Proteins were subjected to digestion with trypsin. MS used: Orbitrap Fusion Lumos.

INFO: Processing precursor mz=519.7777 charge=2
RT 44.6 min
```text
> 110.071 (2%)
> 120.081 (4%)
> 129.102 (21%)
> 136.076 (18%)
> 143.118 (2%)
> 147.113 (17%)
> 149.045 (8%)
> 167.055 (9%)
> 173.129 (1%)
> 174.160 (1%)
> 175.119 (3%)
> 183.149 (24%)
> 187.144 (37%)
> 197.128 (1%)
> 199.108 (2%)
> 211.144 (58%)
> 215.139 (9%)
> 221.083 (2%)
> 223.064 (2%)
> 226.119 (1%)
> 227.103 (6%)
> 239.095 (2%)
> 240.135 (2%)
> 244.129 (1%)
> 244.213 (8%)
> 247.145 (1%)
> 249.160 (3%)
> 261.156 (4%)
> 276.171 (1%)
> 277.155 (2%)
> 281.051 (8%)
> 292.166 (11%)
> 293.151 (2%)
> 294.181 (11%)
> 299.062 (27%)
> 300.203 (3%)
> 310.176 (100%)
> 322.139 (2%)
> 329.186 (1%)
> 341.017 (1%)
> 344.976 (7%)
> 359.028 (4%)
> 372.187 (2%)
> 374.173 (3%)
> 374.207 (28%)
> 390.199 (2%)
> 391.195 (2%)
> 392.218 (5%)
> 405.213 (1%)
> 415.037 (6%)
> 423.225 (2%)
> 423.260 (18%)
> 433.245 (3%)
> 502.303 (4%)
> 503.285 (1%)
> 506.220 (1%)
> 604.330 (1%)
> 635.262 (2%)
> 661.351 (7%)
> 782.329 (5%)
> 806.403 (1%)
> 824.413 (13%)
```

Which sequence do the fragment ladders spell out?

The precursor ion (m/z 519.7777, charge 2+) has a neutral mass of 1037.541 Da.

Starting from water plus a proton (19.018), the y series reads from the C-terminus:
y1 147.113: +128.095 = K
y2 261.156: +114.043 = N
y3 390.199: +129.043 = E
y4 503.285: +113.086 = L/I
y5 604.330: +101.045 = T
y6 661.351: +57.021 = G
y7 824.413: +163.062 = Y
The whole peptide (MH+) lies 214.14 above the last y ion, matching perhaps L/I + T (order unknown)

From these steps alone: {214.14}YGTLENK. Leu and Ile weigh the same, so both are written L.

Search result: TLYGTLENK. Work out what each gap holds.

Gap 214.14 -> TL (214.132)
Peptide mass: 1037.539 Da (calculated).

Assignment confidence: 99%
Matched peaks: y1 (147.113); y2 (261.156); y3 (390.199); y4 (503.285); y5 (604.330); y6 (661.351); y7 (824.413); b2 (215.139); y1-H2O (129.102); y2-NH3 (244.129); y3-H2O (372.187); y7-H2O (806.403); b2-H2O (197.128); a2 (187.144); int(YGT) (322.139); imm(Y) (136.076)